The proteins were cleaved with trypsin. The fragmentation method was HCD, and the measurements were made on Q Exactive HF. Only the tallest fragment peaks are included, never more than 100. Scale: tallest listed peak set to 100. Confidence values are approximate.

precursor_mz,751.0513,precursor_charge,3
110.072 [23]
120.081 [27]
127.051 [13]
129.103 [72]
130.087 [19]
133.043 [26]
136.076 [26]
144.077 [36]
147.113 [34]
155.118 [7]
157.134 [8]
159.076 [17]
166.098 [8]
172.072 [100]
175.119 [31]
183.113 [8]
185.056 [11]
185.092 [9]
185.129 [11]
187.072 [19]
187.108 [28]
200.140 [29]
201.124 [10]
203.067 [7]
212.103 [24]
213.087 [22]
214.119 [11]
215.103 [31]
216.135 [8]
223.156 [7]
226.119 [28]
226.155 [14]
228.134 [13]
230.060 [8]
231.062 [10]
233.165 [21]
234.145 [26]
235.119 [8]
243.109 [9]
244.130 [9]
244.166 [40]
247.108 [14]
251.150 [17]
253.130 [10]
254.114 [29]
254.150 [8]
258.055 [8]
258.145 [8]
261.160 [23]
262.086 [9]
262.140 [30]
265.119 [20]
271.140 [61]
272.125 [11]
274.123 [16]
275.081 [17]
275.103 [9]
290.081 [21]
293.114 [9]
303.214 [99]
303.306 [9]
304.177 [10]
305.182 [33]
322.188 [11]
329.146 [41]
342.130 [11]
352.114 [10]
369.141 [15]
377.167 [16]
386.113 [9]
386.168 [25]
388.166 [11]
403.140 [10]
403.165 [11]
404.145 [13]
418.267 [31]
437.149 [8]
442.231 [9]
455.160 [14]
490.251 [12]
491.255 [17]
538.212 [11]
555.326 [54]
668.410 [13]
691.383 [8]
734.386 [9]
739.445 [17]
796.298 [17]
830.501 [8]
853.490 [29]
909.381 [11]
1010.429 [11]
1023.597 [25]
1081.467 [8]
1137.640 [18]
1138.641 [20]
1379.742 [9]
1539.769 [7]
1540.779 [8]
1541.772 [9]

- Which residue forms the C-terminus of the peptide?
  It is lysine (K).

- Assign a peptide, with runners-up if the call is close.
  NGVDVNIC(+57.02)NQNGLNALHLASK [very high, 99%]

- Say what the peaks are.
  110.072 → imm H
129.103 → y1-18
130.087 → y1-17
133.043 → imm C(cam)
144.077 → a2
147.113 → y1
172.072 → b2
201.124 → y4-17^2
216.135 → y2-18
234.145 → y2
253.130 → b3-18
254.114 → b3-17
271.140 → b3
272.125 → internal GVD
305.182 → y3
322.188 → internal ALH
329.146 → internal DVN
369.141 → b4-17
386.168 → b4
388.166 → internal NIC(+57.02)
403.140 → internal C(+57.02)NQ
418.267 → y4
442.231 → internal DVNI
555.326 → y5
668.410 → y6
739.445 → y7
853.490 → y8
1023.597 → y10
1137.640 → y11
1138.641 → y11 13C
1379.742 → y13
1539.769 → y14
1540.779 → y14 13C
1541.772 → y14 13C2

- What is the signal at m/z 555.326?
  m/z 555.326: y5, the last 5 residues (HLASK), charge 1+.

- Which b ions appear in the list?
  b2, b3 and b4.